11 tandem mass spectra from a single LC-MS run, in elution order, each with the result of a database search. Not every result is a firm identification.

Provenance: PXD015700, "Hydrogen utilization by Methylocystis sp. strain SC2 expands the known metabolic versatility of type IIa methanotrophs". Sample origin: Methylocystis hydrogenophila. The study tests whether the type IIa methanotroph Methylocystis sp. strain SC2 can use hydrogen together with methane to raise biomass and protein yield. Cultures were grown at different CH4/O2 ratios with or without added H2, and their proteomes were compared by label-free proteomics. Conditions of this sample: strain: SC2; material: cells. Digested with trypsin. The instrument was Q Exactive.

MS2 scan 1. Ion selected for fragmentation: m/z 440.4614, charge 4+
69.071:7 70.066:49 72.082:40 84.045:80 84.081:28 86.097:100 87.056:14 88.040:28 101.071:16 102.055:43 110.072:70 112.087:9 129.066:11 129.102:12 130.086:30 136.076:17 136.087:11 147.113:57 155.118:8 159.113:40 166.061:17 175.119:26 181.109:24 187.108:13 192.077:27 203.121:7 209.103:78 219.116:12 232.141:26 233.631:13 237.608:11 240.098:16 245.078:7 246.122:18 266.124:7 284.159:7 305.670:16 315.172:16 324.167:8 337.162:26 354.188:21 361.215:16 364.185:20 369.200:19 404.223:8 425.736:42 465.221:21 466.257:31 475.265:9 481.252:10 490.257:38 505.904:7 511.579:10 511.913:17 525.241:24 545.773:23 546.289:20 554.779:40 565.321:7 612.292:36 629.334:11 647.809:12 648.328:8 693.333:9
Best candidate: AHQQADEEERVPHGR
Match confidence: 99%
Elemental formula: C71H111N27O26
Calculated monoisotopic mass: 1757.8194 Da
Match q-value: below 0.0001
Peak annotations:
P immonium 70.066
V immonium 72.082
E-H2O immonium 84.045
D immonium 88.040
Q immonium 101.071
E immonium 102.055
H immonium 110.072
R-NH3 immonium 112.087
y1 175.119
a2 181.109
b2 209.103
y2 232.141
y4^2 233.631
int DE 245.078
int HQ 266.124
y7^3 284.159
b3 337.162
y6^2 361.215
y3 369.200
y7^2 425.736
b4 465.221
y4 466.257
y8-H2O^2 481.252
y8^2 490.257
y9-H2O^2 545.773
y9^2 554.779
y5 565.321
y10^2 612.292
y11^2 647.809

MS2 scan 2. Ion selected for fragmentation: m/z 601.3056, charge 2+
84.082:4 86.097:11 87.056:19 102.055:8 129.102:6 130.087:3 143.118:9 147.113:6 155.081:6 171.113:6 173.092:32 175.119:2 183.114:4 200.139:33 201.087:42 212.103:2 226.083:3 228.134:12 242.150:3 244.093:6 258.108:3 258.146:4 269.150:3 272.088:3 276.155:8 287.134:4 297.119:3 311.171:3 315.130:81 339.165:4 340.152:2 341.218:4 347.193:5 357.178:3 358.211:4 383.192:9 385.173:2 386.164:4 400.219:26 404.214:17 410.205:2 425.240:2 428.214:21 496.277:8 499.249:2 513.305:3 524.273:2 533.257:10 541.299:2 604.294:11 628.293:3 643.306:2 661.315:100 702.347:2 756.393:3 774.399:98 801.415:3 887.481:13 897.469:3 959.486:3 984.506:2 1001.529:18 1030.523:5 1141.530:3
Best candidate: AENIIGAEGAEK
Match confidence: 50%
Could also be: AENILGAEGAEK, probability 50%
Peak annotations, taking the likeliest candidate:
K-NH3 immonium 84.082
L/I immonium 86.097
N immonium 87.056
E immonium 102.055
y1-H2O 129.102
y1-NH3 130.087
int IG-CO 143.118
y1 147.113
int IG 171.113
a2 173.092
int NI-CO 200.139
b2 201.087
int EN-H2O 226.083
int NI 228.134
int IGA 242.150
int EN 244.093
int GAE 258.108
y2-H2O 258.146
y2 276.155
a3 287.134
b3-H2O 297.119
b3 315.130
int ENI-H2O 339.165
int NII 341.218
y3 347.193
int ENI 357.178
a4 400.219
y4 404.214
b4-H2O 410.205
b4 428.214
a5 513.305
b5-NH3 524.273
y5 533.257
b5 541.299
y6 604.294
y7-H2O 643.306
y7 661.315
y8-H2O 756.393
y8 774.399
y9 887.481
y10-NH3 984.506
y10 1001.529

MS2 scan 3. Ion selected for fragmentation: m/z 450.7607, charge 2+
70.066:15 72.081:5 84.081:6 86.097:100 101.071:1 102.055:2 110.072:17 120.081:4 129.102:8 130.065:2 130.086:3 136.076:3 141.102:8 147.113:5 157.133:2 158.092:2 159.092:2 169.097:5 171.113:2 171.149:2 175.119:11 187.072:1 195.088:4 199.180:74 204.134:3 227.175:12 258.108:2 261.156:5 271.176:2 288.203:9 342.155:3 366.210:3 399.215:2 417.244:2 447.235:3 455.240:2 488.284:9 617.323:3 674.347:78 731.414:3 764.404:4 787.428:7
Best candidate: LIGEAELR
Match confidence: 99%
Elemental formula: C39H69N11O13
Calculated monoisotopic mass: 899.5076 Da
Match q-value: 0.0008
Peak annotations:
L/I immonium 86.097
E immonium 102.055
y1-NH3 158.092
int IG 171.113
y1 175.119
int GE 187.072
a2 199.180
b2 227.175
int GEA 258.108
y2-NH3 271.176
y2 288.203
y3 417.244
y4 488.284
y5 617.323
y6 674.347
y7 787.428

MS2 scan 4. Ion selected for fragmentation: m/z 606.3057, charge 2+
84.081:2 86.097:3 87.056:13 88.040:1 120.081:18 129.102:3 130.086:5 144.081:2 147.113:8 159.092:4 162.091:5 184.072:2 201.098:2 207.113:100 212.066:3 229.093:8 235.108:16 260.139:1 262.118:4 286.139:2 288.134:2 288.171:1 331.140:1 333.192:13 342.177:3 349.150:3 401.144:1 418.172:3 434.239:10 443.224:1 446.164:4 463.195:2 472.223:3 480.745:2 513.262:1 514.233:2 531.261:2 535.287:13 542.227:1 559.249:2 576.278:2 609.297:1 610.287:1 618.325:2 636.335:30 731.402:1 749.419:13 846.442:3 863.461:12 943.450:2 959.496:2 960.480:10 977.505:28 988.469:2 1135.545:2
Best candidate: SFNNLTTTWK
Match confidence: 99%
Elemental formula: C55H82N14O17
Calculated monoisotopic mass: 1210.5982 Da
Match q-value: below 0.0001
Peak annotations:
K-NH3 immonium 84.081
L/I immonium 86.097
N immonium 87.056
F immonium 120.081
y1-H2O 129.102
y1-NH3 130.086
y1 147.113
W immonium 159.092
int NN-CO 201.098
a2 207.113
int NN 229.093
b2 235.108
int TW-CO 260.139
int FN 262.118
int TW 288.134
b3-H2O 331.140
y2 333.192
int NNL 342.177
b3 349.150
y3 434.239
int NNLT 443.224
b4-NH3 446.164
b4 463.195
y8-NH3^2 480.745
y4 535.287
b5-NH3 559.249
b5 576.278
y5-H2O 618.325
y5 636.335
y6-H2O 731.402
y6 749.419
y7-NH3 846.442
y7 863.461
y8-H2O 959.496
y8-NH3 960.480
y8 977.505

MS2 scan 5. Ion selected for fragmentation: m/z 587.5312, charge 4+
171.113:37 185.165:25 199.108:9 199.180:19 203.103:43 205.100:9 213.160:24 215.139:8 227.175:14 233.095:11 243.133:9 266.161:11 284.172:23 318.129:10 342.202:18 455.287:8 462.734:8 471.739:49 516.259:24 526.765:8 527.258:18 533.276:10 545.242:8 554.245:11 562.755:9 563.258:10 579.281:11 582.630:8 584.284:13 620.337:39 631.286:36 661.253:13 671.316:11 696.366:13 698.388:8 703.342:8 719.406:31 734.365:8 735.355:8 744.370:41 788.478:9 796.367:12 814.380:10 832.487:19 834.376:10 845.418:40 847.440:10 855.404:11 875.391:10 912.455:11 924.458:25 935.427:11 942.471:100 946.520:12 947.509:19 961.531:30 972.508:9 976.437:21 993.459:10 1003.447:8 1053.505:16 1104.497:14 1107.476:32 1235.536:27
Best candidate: GIMTTIHSYTGDQPTLDTMHK
Match confidence: 90%
Elemental formula: C100H159N27O34S2
Calculated monoisotopic mass: 2346.0984 Da
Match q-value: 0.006
Peak annotations:
b2 171.113
y2-H2O 266.161
y2 284.172
y8-H2O^2 462.734
y8^2 471.739
y4 516.259
y9-H2O^2 526.765
y9-NH3^2 527.258
y5 631.286
y6 744.370
y7 845.418
y8-H2O 924.458
y8 942.471
y9-NH3 1053.505
Likely co-fragmented peptide: VLELVASSVTR/2 at m/z 587.34, with b2 213.160, b3 342.202, b4 455.287, y6 620.337, y7 719.406, y8 832.487, y9 961.531

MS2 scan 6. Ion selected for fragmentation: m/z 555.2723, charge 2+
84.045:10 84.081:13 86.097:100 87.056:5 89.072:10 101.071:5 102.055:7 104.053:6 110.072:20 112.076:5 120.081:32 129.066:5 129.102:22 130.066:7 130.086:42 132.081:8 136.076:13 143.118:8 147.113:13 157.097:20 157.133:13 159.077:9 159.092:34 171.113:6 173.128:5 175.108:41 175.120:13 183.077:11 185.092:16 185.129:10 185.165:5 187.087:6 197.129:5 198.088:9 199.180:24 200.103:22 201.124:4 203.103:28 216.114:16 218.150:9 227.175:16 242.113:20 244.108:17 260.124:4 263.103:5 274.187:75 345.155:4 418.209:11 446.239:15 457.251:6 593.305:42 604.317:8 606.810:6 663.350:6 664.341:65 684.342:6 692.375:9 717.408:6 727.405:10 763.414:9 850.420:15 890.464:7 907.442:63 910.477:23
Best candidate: TTGWAFGDVR
Match confidence: 99%
Elemental formula: C50H72N14O15
Calculated monoisotopic mass: 1108.5302 Da
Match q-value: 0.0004
Peak annotations:
F immonium 120.081
int TG 159.077
W immonium 159.092
a2 175.108
y1 175.120
b2-H2O 185.092
b2 203.103
int GW-CO 216.114
b3-H2O 242.113
int GW 244.108
b3 260.124
y2 274.187
int TGW 345.155
y4 446.239
y5 593.305
y6 664.341
y7 850.420
y8 907.442

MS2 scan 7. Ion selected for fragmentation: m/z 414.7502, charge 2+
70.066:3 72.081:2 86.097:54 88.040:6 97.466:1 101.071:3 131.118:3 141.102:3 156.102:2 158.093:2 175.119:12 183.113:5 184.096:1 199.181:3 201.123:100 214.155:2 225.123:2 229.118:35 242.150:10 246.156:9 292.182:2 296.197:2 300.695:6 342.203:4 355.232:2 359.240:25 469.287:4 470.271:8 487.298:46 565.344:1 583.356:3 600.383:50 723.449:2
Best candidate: DLLQLAR
Match confidence: 99%
Elemental formula: C36H65N11O11
Calculated monoisotopic mass: 827.4865 Da
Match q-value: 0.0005
Peak annotations:
L/I immonium 86.097
a1 88.040
Q immonium 101.071
y1-NH3 158.093
y1 175.119
a2 201.123
int LQ-CO 214.155
b2 229.118
int LQ 242.150
y2 246.156
y5-NH3^2 292.182
y5^2 300.695
b3 342.203
int LLQ 355.232
y3 359.240
y4-H2O 469.287
y4-NH3 470.271
y4 487.298
y5 600.383

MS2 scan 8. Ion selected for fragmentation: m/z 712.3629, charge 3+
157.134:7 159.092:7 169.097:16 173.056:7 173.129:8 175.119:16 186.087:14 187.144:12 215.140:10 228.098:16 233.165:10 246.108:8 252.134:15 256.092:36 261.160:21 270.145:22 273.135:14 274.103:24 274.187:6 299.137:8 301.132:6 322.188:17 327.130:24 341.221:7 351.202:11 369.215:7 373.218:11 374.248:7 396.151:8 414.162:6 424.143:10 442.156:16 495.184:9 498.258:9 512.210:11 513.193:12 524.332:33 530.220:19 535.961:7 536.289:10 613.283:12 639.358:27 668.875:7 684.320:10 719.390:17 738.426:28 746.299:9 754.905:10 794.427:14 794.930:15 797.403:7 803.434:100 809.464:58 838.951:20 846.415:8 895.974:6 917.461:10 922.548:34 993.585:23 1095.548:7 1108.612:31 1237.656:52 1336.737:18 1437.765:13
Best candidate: DGTANAPATVEDALAVDHIVR
Match confidence: 99%
Elemental formula: C90H147N27O33
Calculated monoisotopic mass: 2134.0655 Da
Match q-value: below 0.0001
Peak annotations:
int AP 169.097
b2 173.056
y1 175.119
int AN 186.087
a3 246.108
int PAT-H2O 252.134
b3-H2O 256.092
int PAT 270.145
b3 274.103
y2 274.187
b4-H2O 327.130
int PATV 369.215
b5-NH3 442.156
int PATVE 498.258
b6-H2O 512.210
b6-NH3 513.193
y4 524.332
b6 530.220
int PATVED 613.283
y5 639.358
y13^2 719.390
y6 738.426
y14^2 754.905
y15-H2O^2 794.427
y15-H2O^2 13C 794.930
y15^2 803.434
y7 809.464
y16^2 838.951
y17^2 895.974
y8 922.548
y9 993.585
y10 1108.612
y11 1237.656
y13 1437.765

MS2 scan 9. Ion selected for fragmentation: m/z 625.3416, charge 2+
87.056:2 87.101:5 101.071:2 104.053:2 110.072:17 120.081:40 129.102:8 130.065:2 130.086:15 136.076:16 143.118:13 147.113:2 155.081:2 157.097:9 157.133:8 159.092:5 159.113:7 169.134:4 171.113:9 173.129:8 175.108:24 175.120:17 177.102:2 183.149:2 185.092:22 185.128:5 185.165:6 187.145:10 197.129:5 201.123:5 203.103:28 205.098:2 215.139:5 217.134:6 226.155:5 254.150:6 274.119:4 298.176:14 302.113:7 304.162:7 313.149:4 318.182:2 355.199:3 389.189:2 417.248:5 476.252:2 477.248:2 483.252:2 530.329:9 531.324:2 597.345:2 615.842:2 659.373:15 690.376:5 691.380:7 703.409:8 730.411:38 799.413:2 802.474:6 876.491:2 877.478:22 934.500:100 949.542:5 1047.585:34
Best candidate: TTIGFAELLER
Match confidence: 99%
Elemental formula: C56H92N14O18
Calculated monoisotopic mass: 1248.6714 Da
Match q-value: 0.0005
Peak annotations:
F immonium 120.081
int IG-CO 143.118
int IG 171.113
a2 175.108
y1 175.120
int GF-CO 177.102
b2-H2O 185.092
int TI-CO 187.145
int TI-H2O 197.129
b2 203.103
int GF 205.098
int TI 215.139
b3-H2O 298.176
y2 304.162
int IGF 318.182
b4-H2O 355.199
y3 417.248
y4 530.329
y5 659.373
y6 730.411
y7 877.478
y8 934.500
y9 1047.585
Likely co-fragmented peptide: DWFVATALATR/2 at m/z 625.83, with b2 302.113, y5 531.324, y7 703.409, y8 802.474, y9 949.542

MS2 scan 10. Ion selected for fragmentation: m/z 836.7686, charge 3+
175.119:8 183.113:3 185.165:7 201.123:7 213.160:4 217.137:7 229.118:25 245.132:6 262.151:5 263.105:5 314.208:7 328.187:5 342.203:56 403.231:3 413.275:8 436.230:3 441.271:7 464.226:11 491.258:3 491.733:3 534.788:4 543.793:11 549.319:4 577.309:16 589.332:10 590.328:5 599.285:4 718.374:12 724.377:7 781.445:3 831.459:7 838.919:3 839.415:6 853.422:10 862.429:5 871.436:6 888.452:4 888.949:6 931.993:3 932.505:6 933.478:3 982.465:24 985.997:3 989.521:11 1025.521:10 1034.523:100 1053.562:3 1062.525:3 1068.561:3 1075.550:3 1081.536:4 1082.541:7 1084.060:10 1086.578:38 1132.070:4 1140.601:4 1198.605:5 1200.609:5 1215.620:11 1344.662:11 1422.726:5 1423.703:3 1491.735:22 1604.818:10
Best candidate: LDIVPGATHLFEEPGTLESVVER
Match confidence: 99%
Elemental formula: C112H178N28O37
Calculated monoisotopic mass: 2507.2908 Da
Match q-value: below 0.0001
Peak annotations:
y1 175.119
int IV-CO 185.165
a2 201.123
int IV 213.160
b2 229.118
a3 314.208
int DIV 328.187
b3 342.203
y3 403.231
a4 413.275
b4 441.271
int PGATH 464.226
y10-H2O^2 534.788
y10^2 543.793
int PGATHL 577.309
y5 589.332
y6 718.374
y7 831.459
y15-H2O^2 862.429
y15^2 871.436
y8 932.505
y18^2 985.997
y9 989.521
y19-H2O^2 1025.521
y19^2 1034.523
y10-H2O 1068.561
y20-NH3^2 1075.550
y20^2 1084.060
y10 1086.578
y21^2 1140.601
y11-NH3 1198.605
y11 1215.620
y12 1344.662
b13 1422.726
y13 1491.735
y14 1604.818

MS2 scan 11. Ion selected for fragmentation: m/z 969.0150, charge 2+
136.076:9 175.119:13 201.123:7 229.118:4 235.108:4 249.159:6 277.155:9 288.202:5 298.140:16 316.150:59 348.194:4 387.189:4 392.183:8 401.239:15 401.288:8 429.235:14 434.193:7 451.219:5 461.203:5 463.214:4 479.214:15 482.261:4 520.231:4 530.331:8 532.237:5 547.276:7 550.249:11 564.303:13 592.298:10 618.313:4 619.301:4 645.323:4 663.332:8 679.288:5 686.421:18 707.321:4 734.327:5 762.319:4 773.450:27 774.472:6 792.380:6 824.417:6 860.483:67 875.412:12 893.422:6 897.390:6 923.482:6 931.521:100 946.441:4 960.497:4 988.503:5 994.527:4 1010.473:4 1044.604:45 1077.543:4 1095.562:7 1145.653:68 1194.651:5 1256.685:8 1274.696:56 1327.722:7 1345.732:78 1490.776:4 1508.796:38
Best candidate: LSDLYAETLASSGVELIR
Match confidence: 99%
Elemental formula: C85H141N21O30
Calculated monoisotopic mass: 1936.0153 Da
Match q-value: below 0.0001
Peak annotations:
Y immonium 136.076
y1 175.119
b2 201.123
int DL 229.118
int YA 235.108
int LY-CO 249.159
int LY 277.155
y2 288.202
b3-H2O 298.140
b3 316.150
int LYA 348.194
int DLY 392.183
a4 401.239
y3 401.288
b4 429.235
int SDLY 479.214
y4 530.331
a5 564.303
b5 592.298
b6-H2O 645.323
b6 663.332
y6 686.421
y7 773.450
b7 792.380
y8 860.483
b8-H2O 875.412
b8 893.422
y9 931.521
p-NH3^2 960.497
b9-H2O 988.503
y10 1044.604
b10 1077.543
y11 1145.653
y12-H2O 1256.685
y12 1274.696
y13-H2O 1327.722
y13 1345.732
y14-H2O 1490.776
y14 1508.796